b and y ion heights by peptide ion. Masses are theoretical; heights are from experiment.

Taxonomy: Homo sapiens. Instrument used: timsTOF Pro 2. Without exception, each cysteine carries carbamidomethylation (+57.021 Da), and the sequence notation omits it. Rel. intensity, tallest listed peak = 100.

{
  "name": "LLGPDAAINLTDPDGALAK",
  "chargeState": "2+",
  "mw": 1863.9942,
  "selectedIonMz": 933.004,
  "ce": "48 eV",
  "mz_array": [1638.833,1484.759,1406.716,1369.732,1298.695,1227.658,1194.636,1114.574,1079.609,1000.531,978.562,887.447,865.478,786.399,751.435,671.372,638.351,574.320,567.314,496.277,459.293,402.271,331.234,284.197,227.175],
  "intensity_array": [12,9,7,24,12,30,11,48,23,41,17,46,19,27,54,100,52,36,20,14,37,21,32,12,18],
  "ann": ["y17","y15","b14","y14","y13","y12","b12","y11","b11","y10","b10","y9","b9","y8","b8","y7","b7","y6","b6","b5","y5","y4","y3","b3","b2"]
}

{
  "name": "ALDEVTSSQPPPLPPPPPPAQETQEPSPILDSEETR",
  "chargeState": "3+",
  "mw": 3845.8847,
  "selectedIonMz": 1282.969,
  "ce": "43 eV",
  "mz_array": [1660.320,1458.735,1432.732,1335.679,1256.614,1243.616,1208.087,1159.561,1062.508,962.479,931.437,849.395,803.378,736.311,716.346,629.314,534.252,528.266,429.198],
  "intensity_array": [44,25,24,41,64,20,41,64,40,22,58,51,59,57,33,100,35,53,51],
  "ann": ["y31(2+)","y27(2+)","b14","b13","y23(2+)","y11","y22(2+)","y21(2+)","y19(2+)","y8","b9","y7","b8","y6","b7","b6","y4","b5","b4"]
}

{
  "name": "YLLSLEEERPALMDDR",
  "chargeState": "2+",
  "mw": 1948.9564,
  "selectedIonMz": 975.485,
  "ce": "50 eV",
  "mz_array": [1133.584,977.483,848.440,817.387,719.397,477.271,405.173,290.146],
  "intensity_array": [20,100,26,29,29,29,14,32],
  "ann": ["b9","b8","b7","y7","b6","b4","y3","y2"]
}

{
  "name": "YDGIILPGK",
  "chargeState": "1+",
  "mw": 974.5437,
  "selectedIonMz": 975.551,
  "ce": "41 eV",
  "mz_array": [829.445,772.424,697.461,675.371,562.287,527.355,449.203,414.271,301.187],
  "intensity_array": [42,33,100,50,84,83,92,65,63],
  "ann": ["b8","b7","y7","b6","b5","y5","b4","y4","y3"]
}

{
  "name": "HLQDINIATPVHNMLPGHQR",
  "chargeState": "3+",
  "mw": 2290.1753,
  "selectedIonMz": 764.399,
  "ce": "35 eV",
  "mz_array": [956.994,952.478,842.939,838.435,721.363,643.333,607.320,594.311,545.272,304.164],
  "intensity_array": [69,13,96,66,42,63,53,65,60,100],
  "ann": ["y17(2+)","y8","y15(2+)","y7","b6","y11(2+)","b5","y5","y9(2+)","b5(2+)"]
}

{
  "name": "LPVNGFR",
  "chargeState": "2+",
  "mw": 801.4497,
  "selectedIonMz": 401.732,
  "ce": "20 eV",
  "mz_array": [689.373,628.345,493.252,424.255,379.209,310.213],
  "intensity_array": [100,12,40,8,10,13],
  "ann": ["y6","b6","y4","b4","y3","b3"]
}

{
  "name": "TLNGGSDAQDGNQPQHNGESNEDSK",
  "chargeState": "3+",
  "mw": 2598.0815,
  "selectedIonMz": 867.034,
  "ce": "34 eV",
  "mz_array": [1583.668,1341.567,1192.982,1135.961,1107.450,1078.939,1035.423,979.396,977.910,942.391,878.362,865.353,820.848,808.332,716.321,679.289,671.287,645.284,592.257,478.214,443.225,234.145],
  "intensity_array": [6,62,52,69,64,52,100,58,76,31,35,44,54,35,38,64,52,71,47,70,61,86],
  "ann": ["y14","y12","y23(2+)","y22(2+)","y21(2+)","y20(2+)","y19(2+)","y9","y18(2+)","y17(2+)","y16(2+)","y8","y15(2+)","y7","b8","y6","y12(2+)","b7","y5","y4","b5","y2"]
}

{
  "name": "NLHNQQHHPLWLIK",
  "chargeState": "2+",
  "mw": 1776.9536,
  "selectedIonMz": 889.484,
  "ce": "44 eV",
  "mz_array": [1219.608,1009.471,906.556,872.412,769.497,735.353,672.444,559.360,373.281],
  "intensity_array": [35,83,100,69,75,57,77,29,11],
  "ann": ["b10","b8","y7","b7","y6","b6","y5","y4","y3"]
}

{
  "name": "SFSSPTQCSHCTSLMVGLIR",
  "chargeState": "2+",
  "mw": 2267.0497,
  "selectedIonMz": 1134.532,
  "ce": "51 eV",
  "mz_array": [1286.671,1149.612,989.581,888.534,735.331,688.417,557.377],
  "intensity_array": [52,9,55,27,82,67,100],
  "ann": ["y11","y10","y9","y8","b7","y6","y5"]
}

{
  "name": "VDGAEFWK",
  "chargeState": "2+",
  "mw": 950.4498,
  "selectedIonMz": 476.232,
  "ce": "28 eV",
  "mz_array": [852.389,737.362,609.303,480.261,472.204,333.192],
  "intensity_array": [88,88,100,75,88,33],
  "ann": ["y7","y6","y4","y3","b5","y2"]
}

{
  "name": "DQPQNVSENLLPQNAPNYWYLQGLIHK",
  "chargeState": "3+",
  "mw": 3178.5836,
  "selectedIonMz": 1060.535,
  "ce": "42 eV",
  "mz_array": [1320.710,1249.645,1238.601,1206.129,1028.044,1012.433,971.567,808.504,766.406,682.315,567.361,469.204],
  "intensity_array": [46,100,19,43,54,47,6,40,76,35,66,61],
  "ann": ["y10","y21(2+)","b11","y20(2+)","y17(2+)","b9","y8","y7","y12(2+)","b6","y5","b4"]
}